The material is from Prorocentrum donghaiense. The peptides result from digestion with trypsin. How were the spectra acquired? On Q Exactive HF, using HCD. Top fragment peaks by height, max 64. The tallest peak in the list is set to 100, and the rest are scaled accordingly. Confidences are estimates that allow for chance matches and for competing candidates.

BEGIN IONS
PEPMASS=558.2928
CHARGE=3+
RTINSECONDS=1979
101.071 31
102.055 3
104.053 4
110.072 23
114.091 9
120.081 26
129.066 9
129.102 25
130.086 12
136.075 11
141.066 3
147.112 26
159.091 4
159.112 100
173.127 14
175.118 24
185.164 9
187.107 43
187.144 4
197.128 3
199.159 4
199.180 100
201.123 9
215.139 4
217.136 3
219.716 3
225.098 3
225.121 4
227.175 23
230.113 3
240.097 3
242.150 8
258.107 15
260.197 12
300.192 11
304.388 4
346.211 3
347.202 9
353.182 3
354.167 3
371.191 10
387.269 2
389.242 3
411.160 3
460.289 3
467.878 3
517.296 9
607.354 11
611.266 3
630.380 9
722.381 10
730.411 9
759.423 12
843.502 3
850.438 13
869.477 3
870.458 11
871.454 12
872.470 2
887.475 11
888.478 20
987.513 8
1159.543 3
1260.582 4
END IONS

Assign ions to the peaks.
159.112 = a2, 187.107 = b2, 101.071 = Imm-Q, 120.081 = Imm-F, 175.118 = y1, 110.072 = Imm-H, 850.438 = y7, 607.354 = y5, 300.192 = b3, 722.381 = y6, 347.202 = y3, 1260.582 = y11, 460.289 = y4, 353.182 = y6-NH3^2, 411.160 = internal-TGDH, 1159.543 = y10

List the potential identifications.
#1 SVLITGDHQDFLATR, 0.99

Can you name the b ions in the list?
b2 and b3.

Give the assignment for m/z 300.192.
m/z 300.192 is due to b3, that is, the first 3 residues (SVL), charge 1+.

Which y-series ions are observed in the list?
y1, y3, y4, y5, y6, y7, y10 and y11.